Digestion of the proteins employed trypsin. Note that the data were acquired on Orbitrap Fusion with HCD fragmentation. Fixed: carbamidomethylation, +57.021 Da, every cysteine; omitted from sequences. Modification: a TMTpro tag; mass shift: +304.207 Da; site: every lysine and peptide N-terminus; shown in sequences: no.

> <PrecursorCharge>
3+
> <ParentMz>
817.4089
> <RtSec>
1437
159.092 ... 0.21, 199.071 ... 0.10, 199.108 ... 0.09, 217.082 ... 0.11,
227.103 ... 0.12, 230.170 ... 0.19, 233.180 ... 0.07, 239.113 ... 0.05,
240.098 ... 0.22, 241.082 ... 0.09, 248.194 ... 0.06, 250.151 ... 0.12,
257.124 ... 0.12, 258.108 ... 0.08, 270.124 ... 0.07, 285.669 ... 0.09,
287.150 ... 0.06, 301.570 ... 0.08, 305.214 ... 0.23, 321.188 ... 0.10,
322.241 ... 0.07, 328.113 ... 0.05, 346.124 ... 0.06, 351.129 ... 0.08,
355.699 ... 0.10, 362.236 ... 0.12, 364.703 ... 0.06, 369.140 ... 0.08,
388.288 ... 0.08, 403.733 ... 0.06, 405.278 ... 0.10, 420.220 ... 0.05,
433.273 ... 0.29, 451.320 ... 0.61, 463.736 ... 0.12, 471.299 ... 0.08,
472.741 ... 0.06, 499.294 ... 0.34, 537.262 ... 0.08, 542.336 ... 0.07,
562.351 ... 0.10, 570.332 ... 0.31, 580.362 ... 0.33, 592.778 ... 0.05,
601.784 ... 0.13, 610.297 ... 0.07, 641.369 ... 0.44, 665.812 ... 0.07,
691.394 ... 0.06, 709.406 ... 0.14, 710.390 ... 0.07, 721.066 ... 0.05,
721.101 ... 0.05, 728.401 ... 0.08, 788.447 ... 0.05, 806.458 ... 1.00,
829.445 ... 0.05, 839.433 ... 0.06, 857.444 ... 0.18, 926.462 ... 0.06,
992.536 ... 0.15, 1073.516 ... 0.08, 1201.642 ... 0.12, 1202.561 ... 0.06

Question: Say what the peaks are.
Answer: 451.320 (y1+); 580.362 (y2+); 709.406 (y3+); 806.458 (y4+); 403.733 (y4++); 992.536 (y5+); 362.236 (b1+); 499.294 (b2+); 250.151 (b2++); 570.332 (b3+); 285.669 (b3++); 641.369 (b4+); 321.188 (b4++); 728.401 (b5+); 364.703 (b5++); 857.444 (b6+); 472.741 (b7++); 1073.516 (b8+); 537.262 (b8++); 1202.561 (b9+); 601.784 (b9++); 665.812 (b10++); 562.351 (y2-H2O+); 691.394 (y3-H2O+); 788.447 (y4-H2O+); 710.390 (b5-H2O+); 355.699 (b5-H2O++); 839.433 (b6-H2O+); 420.220 (b6-H2O++); 926.462 (b7-H2O+); 463.736 (b7-H2O++); 592.778 (b9-H2O++); 471.299 (a2+); 542.336 (a3+); 829.445 (a6+); 199.071 (internal SE-H2O); 199.108 (internal PE-CO); 217.082 (internal SE); 227.103 (internal PE); 240.098 (internal EQ-H2O); 257.124 (internal QQ); 258.108 (internal EQ); 328.113 (internal ESE-H2O); 346.124 (internal ESE); 159.092 (imm W); 305.214 (cleaved tag)

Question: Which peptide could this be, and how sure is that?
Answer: GHAASESEEQQWPEEK, 0.99

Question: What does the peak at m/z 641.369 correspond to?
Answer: Peak m/z 641.369 -> b4+: the first 4 residues (GHAA), charge 1+.